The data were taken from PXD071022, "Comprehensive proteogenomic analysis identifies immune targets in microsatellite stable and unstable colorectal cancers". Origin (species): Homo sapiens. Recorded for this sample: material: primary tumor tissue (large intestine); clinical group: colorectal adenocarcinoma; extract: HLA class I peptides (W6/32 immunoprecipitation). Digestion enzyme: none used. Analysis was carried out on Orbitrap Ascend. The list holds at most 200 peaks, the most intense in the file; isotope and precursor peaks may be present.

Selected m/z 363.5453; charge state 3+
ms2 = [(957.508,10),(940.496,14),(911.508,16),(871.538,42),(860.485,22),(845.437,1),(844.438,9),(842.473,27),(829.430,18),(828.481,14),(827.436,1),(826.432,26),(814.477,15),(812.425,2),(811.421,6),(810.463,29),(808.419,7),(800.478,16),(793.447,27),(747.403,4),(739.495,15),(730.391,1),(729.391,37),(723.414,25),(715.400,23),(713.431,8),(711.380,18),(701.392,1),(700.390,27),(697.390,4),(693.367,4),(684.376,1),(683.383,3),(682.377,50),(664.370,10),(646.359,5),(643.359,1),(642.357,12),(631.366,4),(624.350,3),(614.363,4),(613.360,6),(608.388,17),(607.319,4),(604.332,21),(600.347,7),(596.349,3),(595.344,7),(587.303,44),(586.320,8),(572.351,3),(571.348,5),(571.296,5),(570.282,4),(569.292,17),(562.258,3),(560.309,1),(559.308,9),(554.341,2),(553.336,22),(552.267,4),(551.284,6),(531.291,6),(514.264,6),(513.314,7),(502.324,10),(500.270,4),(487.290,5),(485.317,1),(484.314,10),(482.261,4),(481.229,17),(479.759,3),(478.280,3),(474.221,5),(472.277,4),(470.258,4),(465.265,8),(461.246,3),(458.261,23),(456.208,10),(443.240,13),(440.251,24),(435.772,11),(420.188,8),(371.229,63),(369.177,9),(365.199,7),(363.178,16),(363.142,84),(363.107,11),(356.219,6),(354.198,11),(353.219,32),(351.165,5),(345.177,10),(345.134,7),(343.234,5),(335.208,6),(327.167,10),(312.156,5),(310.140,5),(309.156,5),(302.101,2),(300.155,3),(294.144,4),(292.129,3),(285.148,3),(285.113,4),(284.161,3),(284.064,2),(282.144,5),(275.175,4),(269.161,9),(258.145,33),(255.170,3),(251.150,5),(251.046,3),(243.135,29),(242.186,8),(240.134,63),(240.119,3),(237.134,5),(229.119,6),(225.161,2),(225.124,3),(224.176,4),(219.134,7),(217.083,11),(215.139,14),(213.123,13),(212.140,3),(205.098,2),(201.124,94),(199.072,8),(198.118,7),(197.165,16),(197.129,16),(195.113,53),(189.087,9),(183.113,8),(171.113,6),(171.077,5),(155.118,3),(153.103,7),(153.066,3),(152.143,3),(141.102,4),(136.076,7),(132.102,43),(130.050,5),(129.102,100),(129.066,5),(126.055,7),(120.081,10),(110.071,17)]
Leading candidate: KELSEKLEL 0.99
Molecular formula: C48H85N11O17
Monoisotopic mass: 1087.6125 Da
Error: +1.4 ppm
Matched intensity: 28%
Protein match: Optineurin (OPTN, Q96CV9)
Protein positions: 424-432
Residues whose order the peaks leave open: K1-E2
Peak annotations:
132.102: y1
240.134: b2-H2O
243.135: y2-H2O
258.145: b2
285.148: b5-H2O^2+
327.167: internal SEK-H2O
343.234: a3
345.177: internal SEK
353.219: b3-H2O
356.219: y3-H2O
371.229: b3
440.251: b4-H2O
458.261: b4
470.258: b8-H2O^2+
484.314: y4-H2O
485.317: y4-H2O iso1
500.270: internal EKLE
502.324: y4
559.308: a5
560.309: a5 iso1
569.292: b5-H2O
570.282: b5-NH3
587.303: b5
613.360: y5-H2O
614.363: y5-H2O iso1
631.366: y5
697.390: b6-H2O
700.390: y6-H2O
701.392: y6-H2O iso1
715.400: b6
828.481: b7
940.496: b8-NH3